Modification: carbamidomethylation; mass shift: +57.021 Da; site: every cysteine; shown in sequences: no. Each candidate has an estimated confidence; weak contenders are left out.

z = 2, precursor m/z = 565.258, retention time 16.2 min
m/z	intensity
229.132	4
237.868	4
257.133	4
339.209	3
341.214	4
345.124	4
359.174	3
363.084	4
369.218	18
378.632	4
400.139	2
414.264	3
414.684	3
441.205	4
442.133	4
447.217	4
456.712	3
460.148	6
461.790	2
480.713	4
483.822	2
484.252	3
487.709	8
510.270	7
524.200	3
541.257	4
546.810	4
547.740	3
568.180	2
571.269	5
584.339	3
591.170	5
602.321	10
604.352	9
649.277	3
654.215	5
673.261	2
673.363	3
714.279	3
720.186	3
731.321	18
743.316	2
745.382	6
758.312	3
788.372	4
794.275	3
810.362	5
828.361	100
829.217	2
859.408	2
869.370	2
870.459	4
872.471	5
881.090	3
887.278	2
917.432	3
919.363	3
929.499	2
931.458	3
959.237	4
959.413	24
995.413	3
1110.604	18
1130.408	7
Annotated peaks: 369.218 = y3, 484.252 = y4, 731.321 = y6, 828.361 = y7, 414.684 = y7++, 959.413 = y8, 714.279 = y6-NH3, 810.362 = y7-H2O, 345.124 = int PCS, 460.148 = int PCSD
Top candidate: GIMPCSDPPR
Chance of being right: 99%
Modified residues: only the fixed ones
Formula: C46H76N14O15S2
Share of listed intensity explained: 46%
Precursor neutral mass: 1128.501 Da
Residues the ladder does not order: G1-I2, C5-S6, P8-R10

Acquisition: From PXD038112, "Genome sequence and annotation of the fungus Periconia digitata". Source organism: Periconia digitata. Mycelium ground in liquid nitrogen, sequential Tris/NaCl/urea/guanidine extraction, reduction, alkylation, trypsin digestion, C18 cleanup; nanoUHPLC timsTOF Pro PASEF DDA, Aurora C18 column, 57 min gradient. Sample conditions: strain: Y3 (CNCM I-4278); material: mycelium. enzyme=trypsin. Measurements were performed with timsTOF Pro as the instrument.